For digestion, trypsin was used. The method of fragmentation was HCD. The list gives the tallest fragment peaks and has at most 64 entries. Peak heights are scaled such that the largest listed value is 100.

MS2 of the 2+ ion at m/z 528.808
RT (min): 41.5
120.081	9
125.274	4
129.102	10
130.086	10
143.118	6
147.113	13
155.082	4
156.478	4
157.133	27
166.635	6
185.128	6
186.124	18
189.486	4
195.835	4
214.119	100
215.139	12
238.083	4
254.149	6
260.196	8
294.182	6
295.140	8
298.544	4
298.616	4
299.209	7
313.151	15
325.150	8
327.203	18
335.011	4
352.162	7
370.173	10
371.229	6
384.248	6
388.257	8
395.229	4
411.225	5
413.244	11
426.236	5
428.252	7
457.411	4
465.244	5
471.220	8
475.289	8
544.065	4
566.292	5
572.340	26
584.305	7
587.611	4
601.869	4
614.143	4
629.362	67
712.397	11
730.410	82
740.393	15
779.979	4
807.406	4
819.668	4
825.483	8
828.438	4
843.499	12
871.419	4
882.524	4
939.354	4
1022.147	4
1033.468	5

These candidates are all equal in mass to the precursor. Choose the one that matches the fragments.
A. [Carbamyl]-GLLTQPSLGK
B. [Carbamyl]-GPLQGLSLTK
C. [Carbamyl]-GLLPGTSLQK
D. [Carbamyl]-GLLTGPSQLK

[Carbamyl]-GLLTGPSQLK (D).

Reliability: confident, 99%
Identified fragments: b2 = 214.119 | y7 = 730.410 | y6 = 629.362 | y5 = 572.340 | b3 = 327.203 | a2 = 186.124 | internal PSQ = 313.151 | y1 = 147.113 | internal LT = 215.139 | y8 = 843.499 | y8-H2O++ = 413.244 | y7-H2O = 712.397 | internal GPSQ = 370.173 | y1-NH3 = 130.086 | y1-H2O = 129.102 | y8-H2O = 825.483 | y3 = 388.257 | internal PSQ-H2O = 295.140 | y4 = 475.289 | y2 = 260.196 | b4 = 428.252 | a3 = 299.209 | y3-NH3 = 371.229 | internal PSQL = 426.236 | internal GP = 155.082